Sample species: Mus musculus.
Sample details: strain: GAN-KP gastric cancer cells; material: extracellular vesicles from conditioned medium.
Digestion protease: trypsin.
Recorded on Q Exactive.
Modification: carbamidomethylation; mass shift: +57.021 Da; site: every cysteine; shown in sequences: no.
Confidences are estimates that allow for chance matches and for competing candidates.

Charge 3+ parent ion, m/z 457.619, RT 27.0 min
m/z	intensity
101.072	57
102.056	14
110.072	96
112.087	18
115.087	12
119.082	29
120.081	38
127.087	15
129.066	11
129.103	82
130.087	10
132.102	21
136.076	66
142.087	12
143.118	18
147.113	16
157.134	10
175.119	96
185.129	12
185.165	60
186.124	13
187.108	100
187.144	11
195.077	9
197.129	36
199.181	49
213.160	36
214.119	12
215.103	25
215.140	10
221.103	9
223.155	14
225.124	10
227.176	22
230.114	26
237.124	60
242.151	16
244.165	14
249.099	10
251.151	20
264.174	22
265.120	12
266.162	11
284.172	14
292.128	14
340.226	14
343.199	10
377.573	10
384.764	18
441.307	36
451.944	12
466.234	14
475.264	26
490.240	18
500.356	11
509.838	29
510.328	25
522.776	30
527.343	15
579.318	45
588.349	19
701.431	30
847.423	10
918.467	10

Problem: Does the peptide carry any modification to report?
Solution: Yes. Modification entry: cyclisation to pyroglutamate on the N-terminus.

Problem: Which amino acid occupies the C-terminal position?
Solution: R (arginine).

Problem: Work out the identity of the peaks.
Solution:
175.119,y1 +R
527.343,y4 +PVR
264.174,y4++
384.764,y6++ +LK
441.307,y7++ +L
509.838,y8++ +H
340.226,y8+++
225.124,b2 +[-17.0265]-QL
490.240,b4 +QH
197.129,a2
451.944,parent-NH3+++
101.072,Imm-Q
110.072,Imm-H
112.087,Imm-R-NH3

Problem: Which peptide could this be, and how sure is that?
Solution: [-17.0265]-QLQHLLKPVRR
Reliability: near certain